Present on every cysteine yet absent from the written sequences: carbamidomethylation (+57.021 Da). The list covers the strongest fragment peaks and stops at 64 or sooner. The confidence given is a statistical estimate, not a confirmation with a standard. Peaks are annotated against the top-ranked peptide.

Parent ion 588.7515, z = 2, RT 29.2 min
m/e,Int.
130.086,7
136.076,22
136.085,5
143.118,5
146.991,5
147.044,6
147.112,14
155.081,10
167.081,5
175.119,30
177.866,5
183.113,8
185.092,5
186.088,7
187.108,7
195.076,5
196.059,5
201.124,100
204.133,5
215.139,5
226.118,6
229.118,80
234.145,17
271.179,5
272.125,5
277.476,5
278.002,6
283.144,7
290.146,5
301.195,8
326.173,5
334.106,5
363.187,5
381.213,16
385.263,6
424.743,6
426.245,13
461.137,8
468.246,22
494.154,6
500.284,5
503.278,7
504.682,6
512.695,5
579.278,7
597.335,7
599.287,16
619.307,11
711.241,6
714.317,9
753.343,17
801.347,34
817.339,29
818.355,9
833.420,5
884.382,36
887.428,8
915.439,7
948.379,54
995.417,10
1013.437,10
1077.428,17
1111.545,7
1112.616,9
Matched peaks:
ion	m/z
y1	147.112
y2	234.145
y3	381.213
y4	468.246
y5	599.287
y6	714.317
y7	801.347
y8	948.379
y9	1077.428
b2	229.118
y1-NH3	130.086
y8-CH4SO	884.382
a2	201.124
internal-SDM	334.106
Match: VEM(ox)SDMSFSK
Assignment confidence: 98%
Other candidates: -
Modified residues: oxidation on M3
Molecular formula: C48H77N11O19S2
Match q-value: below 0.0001

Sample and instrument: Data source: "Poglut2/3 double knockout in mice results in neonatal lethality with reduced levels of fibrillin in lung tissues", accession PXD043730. Sample: Mus musculus. The protein sample was treated with trypsin for digestion. MS2 spectra: HCD, acquired on Q Exactive.